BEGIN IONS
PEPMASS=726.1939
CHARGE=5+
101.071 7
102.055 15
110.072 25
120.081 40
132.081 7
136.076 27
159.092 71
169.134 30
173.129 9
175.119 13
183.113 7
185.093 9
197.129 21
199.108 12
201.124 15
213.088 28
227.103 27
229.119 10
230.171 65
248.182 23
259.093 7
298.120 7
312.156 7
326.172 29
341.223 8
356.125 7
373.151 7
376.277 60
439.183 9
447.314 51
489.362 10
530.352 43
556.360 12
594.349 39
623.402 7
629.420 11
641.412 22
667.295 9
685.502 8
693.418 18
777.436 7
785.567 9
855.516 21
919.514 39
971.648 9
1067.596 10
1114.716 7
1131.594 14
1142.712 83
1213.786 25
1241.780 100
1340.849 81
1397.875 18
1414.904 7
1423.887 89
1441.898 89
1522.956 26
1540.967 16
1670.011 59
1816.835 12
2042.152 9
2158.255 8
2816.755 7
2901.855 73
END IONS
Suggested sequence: [TMT6plex]-VK[TMT6plex]VWGNVVTVEWADPVEEPDPEVM[Oxidation]AK[TMT6plex] (very strong)
Modifications: a TMT 6/10/11-plex tag on the N-terminus, a TMT 6/10/11-plex tag on K2, oxidation on M24 and a TMT 6/10/11-plex tag on K26; Calculated mass: 3625.9311 Da; Precursor error: +0.6 ppm; Explained intensity: 78%; Cleavages seen: 15 of 25; From protein: Heterogeneous nuclear ribonucleoprotein R (HNRNPR, O43390); Location: 314-339; Measured neutral mass: 3625.933 Da; Residues the ladder does not order: V1-V3, G5-N6, W12-D14, P15-E18, P19-D20, P21-E22
Peak identities:
ion	m/z
imm. E	102.055
imm. W	159.092
internal PV-28	169.134
internal VT-28	173.129
internal VT-18	183.113
internal DP-28	185.093
internal PV	197.129
internal EP-28	199.108
internal VT	201.124
internal DP	213.088
internal EP	227.103
internal VE	229.119
cleaved tag	230.171
internal EE	259.093
internal DPV	312.156
internal PVE	326.172
internal WAD	373.151
y1	376.277
internal EPDP	439.183
y2	447.314
y3-64	530.352
y3	594.349
y4-64	629.420
internal PVEEPD	667.295
y4	693.418
b3	785.567
y6-64	855.516
y6	919.514
b4	971.648
y8-64	1067.596
a6	1114.716
y8	1131.594
b6	1142.712
a7	1213.786
b7	1241.780
b8	1340.849
b9-18	1423.887
b9	1441.898
b10-18	1522.956
b10	1540.967
b11	1670.011
b14	2042.152

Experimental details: Organism(s): Homo sapiens. The digesting enzyme was trypsin. The peptides were measured on Q Exactive HF-X. Multiply charged fragments may be listed at their singly charged m/z, since the data were charge-deconvoluted.